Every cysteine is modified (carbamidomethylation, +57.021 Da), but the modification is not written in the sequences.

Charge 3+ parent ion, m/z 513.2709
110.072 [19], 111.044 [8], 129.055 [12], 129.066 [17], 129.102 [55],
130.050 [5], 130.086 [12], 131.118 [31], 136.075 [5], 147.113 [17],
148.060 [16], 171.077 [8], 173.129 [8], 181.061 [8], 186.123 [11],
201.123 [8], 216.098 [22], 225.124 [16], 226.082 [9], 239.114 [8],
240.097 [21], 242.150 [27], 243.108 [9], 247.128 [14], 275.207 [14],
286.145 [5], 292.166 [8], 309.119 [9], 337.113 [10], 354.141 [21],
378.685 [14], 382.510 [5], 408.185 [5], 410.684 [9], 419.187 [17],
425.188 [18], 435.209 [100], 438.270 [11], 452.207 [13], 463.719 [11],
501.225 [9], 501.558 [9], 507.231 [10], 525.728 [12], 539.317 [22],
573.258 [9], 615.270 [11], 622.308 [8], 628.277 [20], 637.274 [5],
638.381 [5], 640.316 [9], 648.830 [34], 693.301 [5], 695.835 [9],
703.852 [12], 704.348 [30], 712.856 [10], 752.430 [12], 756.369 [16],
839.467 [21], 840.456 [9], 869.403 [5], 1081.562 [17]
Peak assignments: 147.113 y1 +K; 275.207 y2 +K; 438.270 y3 +Y; 539.317 y4 +T; 638.381 y5 +V; 752.430 y6 +N; 839.467 y7 +S; 1081.562 y9 +NQ; 648.830 y11 2+ +SQ; 712.856 y12 2+ +Q; 242.150 b2 +IQ; 129.102 y1-H2O; 130.086 y1-NH3; 640.316 y11-NH3 2+; 703.852 y12-H2O 2+; 704.348 y12-NH3 2+; 225.124 b2-NH3; 136.075 Imm-Y
Proposed peptide: IQSQNQSNVTYKK - almost certain
Modified residues: none; Share of listed intensity explained: 35%; Bond coverage: 10 of 12; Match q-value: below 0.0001; Neutral mass: 1536.791 Da; Order not shown by the fragments: S3-Q4, N5-Q6

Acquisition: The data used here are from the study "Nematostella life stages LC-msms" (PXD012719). Source organism: Nematostella vectensis. The peptides result from digestion with trypsin. The spectra come from Q Exactive, and fragmentation was by HCD.